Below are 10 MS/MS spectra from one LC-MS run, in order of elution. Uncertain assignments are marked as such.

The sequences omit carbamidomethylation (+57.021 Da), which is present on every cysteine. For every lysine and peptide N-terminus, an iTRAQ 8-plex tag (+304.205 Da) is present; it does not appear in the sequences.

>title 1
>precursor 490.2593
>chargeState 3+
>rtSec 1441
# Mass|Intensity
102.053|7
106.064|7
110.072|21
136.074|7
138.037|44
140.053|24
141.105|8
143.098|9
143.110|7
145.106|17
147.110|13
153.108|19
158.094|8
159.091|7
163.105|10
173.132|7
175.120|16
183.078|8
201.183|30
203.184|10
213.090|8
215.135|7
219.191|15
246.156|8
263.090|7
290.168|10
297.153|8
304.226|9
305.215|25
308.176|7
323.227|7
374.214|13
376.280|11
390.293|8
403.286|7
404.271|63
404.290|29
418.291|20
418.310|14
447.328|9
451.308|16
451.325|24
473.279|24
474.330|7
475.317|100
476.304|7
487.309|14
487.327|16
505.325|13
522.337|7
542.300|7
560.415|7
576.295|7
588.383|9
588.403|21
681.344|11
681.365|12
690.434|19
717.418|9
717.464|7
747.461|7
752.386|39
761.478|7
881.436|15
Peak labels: nothing assigned
Sequence: unidentified

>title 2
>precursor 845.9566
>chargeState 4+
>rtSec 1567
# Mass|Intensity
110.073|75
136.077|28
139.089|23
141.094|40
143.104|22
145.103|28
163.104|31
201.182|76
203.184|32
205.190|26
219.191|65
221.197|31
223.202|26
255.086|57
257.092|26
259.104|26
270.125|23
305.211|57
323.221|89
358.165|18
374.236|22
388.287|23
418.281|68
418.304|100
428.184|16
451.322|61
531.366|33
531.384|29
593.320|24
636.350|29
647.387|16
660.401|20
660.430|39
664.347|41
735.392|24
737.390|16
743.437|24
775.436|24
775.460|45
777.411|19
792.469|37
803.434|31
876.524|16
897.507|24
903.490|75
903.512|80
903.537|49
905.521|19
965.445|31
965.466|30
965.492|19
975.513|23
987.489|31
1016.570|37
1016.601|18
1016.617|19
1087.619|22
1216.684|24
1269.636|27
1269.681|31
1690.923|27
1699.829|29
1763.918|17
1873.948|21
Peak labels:
451.322 y1
743.437 y3
987.489 y5
418.304 b1
531.384 b2
660.430 b3
775.460 b4
903.512 b5
1016.601 b6
1087.619 b7
1216.684 b8
358.165 int(LED)
136.077 Y immonium
Sequence: ILEDQIAESGEQSASVKDEYEK
Confidence: 99%
Other candidates: none

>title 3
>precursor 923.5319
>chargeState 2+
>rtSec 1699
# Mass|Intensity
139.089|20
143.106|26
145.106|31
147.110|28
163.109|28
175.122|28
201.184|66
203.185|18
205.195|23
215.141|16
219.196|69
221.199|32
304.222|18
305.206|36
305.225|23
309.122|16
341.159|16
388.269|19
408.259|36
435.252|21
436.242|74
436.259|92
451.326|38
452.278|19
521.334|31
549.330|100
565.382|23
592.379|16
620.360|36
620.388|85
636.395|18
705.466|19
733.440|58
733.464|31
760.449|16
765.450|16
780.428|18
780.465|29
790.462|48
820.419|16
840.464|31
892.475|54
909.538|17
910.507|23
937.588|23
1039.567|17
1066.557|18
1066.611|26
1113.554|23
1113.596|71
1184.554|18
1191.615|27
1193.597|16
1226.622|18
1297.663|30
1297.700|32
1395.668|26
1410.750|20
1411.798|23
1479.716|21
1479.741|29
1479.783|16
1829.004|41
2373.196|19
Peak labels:
451.326 y1
636.395 y3
780.465 y5
1113.596 y8
1297.700 y10
436.259 b1
549.330 b2
620.388 b3
733.464 b4
1066.611 b7
892.475 y6-NH3
1039.567 y7-NH3
408.259 a1
521.334 a2
592.379 a3
705.466 a4
Sequence: MIALGFEGSANK
Confidence: 99%
Other candidates: none

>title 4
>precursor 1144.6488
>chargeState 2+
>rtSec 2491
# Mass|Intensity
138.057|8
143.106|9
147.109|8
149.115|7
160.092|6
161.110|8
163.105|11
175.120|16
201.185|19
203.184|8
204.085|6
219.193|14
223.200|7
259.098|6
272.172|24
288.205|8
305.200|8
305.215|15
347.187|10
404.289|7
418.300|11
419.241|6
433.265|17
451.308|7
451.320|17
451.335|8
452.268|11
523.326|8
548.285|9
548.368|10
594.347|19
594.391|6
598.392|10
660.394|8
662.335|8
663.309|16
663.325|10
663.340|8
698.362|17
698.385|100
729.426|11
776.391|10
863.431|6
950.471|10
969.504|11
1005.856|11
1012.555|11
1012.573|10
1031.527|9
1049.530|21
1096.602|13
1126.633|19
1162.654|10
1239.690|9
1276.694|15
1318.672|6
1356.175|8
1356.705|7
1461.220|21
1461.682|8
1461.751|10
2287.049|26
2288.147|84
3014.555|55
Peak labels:
451.320 y1
598.392 y2
729.426 y3
1012.573 y6
1126.633 y7
1239.690 y8
433.265 b1
663.325 b3
863.431 b5
950.471 b6
1049.530 b7
1276.694 b9
1031.527 b7-H2O
1356.705 b10-NH3
Sequence: QDDISSVLNPSVMFK
Confidence: 99%
Other candidates: none

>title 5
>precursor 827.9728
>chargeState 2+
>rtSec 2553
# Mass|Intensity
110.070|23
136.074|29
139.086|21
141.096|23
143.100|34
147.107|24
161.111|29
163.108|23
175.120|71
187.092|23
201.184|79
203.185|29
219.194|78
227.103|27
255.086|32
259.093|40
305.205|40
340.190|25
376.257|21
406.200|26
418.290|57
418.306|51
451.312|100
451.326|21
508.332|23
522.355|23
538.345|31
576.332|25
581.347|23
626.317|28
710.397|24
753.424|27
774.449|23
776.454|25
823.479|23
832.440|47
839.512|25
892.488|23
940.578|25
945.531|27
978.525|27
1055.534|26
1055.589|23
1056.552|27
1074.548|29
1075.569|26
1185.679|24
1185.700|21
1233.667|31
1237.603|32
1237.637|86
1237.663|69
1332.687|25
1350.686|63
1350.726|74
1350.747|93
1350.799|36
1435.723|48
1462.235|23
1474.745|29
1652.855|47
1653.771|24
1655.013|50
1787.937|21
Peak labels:
175.120 y1
832.440 y7
945.531 y8
1237.637 y10
418.290 b1
581.347 b2
710.397 b3
823.479 b4
1056.552 y9-H2O
136.074 Y immonium
Sequence: LYEIQSSLLER
Confidence: 90%
Other candidates: none

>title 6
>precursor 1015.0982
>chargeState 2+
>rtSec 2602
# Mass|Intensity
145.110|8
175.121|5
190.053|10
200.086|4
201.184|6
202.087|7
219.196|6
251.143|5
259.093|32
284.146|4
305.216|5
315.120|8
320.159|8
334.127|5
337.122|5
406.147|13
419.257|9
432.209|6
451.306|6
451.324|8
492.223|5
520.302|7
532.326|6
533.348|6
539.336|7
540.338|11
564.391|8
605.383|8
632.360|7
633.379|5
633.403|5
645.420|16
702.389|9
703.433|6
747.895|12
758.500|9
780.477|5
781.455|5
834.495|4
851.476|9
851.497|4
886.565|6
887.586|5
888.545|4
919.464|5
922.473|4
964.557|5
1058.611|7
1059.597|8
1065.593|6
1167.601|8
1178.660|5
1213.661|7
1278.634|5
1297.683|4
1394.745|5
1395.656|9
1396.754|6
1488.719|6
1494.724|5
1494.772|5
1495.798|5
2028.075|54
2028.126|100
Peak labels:
451.324 y1
780.477 y4
1065.593 y7
520.302 b2
633.379 b3
851.497 b5
605.383 a3
Sequence: TNIFAIGDITDIK
Confidence: 90%
Other candidates: none

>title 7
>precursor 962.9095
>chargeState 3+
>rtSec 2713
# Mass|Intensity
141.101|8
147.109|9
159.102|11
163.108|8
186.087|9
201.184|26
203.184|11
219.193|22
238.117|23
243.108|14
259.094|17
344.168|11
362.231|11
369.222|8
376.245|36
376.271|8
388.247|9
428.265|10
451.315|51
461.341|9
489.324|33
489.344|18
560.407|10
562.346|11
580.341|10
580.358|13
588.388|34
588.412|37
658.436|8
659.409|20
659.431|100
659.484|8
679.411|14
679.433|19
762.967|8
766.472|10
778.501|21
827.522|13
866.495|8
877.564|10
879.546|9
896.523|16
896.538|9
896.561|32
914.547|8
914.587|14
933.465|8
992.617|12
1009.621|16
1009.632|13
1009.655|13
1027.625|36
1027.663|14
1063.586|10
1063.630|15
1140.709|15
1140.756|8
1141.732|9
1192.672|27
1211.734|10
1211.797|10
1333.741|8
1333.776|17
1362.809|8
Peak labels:
451.315 y1
580.358 y2
679.433 y3
778.501 y4
877.564 y5
1063.630 y7
1192.672 y8
376.245 b1
588.412 b3
659.431 b4
827.522 b6
914.547 b7
1027.663 b8
1140.709 b9
562.346 y2-H2O
896.561 b7-H2O
1009.632 b8-H2O
461.341 a2
560.407 a3
186.087 int(NA)
243.108 int(QN)
Sequence: ALVAPASLIAQNAGIEGEVVVEK
Confidence: 99%
Other candidates: none

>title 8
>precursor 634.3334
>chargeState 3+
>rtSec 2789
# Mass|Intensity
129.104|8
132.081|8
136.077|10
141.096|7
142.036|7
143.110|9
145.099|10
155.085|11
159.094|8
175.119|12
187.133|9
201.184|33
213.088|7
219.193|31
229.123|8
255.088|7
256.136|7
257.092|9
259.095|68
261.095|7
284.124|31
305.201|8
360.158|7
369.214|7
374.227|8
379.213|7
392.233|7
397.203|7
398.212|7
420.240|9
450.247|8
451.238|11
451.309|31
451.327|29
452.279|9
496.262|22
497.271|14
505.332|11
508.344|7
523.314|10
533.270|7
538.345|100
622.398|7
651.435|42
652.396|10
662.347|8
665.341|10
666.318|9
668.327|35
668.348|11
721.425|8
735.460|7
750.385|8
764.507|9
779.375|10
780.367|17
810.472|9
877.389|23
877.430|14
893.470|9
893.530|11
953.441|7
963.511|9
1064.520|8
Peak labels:
175.119 y1
780.367 y6
877.389 y7
505.332 b2
652.396 b3
810.472 b5
721.425 b4-H2O
Sequence: SLFSATLPDFVEDR
Confidence: 90%
Other candidates: none

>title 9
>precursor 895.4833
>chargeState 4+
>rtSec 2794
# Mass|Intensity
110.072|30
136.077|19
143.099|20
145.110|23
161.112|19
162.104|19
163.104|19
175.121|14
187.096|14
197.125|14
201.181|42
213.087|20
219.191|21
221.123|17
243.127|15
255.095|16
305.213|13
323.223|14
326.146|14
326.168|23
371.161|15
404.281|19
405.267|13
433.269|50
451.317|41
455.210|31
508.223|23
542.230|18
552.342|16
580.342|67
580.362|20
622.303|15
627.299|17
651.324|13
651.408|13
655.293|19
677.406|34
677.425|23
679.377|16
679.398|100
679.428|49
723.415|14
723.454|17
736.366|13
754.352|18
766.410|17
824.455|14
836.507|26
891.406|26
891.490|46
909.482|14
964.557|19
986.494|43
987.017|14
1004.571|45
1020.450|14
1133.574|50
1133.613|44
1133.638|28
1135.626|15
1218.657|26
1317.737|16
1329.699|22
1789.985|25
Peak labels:
451.317 y1
580.362 y2
677.406 y3
1218.657 y7
986.494 y14 2+
433.269 b1
580.342 b2
679.398 b3
891.490 b5
1004.571 b6
1133.613 b7
552.342 a2
651.408 a3
326.168 int(PDL)
455.210 int(PDLE)
110.072 H immonium
305.213 cleaved tag
Sequence: QFVPDLEITFIPEGSHFVHEQFPEK
Confidence: 90%
Other candidates: none

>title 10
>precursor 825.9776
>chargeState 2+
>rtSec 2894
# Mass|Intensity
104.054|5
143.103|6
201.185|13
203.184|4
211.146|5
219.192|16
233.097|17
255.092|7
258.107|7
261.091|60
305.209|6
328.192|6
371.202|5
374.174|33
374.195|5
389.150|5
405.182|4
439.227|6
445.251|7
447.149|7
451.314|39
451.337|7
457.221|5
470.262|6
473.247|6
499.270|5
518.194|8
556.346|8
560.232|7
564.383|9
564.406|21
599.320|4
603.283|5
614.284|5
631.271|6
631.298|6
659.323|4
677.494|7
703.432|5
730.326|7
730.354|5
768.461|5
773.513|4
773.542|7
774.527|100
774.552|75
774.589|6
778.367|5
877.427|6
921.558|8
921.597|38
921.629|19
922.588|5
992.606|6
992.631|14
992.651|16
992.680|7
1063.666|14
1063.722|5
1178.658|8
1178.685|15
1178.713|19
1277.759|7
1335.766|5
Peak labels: nothing assigned
Sequence: unassigned

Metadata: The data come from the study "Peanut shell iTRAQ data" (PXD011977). The sample was sourced from Arachis hypogaea. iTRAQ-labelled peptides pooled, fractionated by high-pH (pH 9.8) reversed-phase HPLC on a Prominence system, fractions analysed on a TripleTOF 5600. The sample: run type: fraction series; material: shell; extract: high-pH reversed-phase peptide fraction; itraq channels: mixed treatment conditions. enzyme=trypsin. Instrument for these spectra: TripleTOF 5600.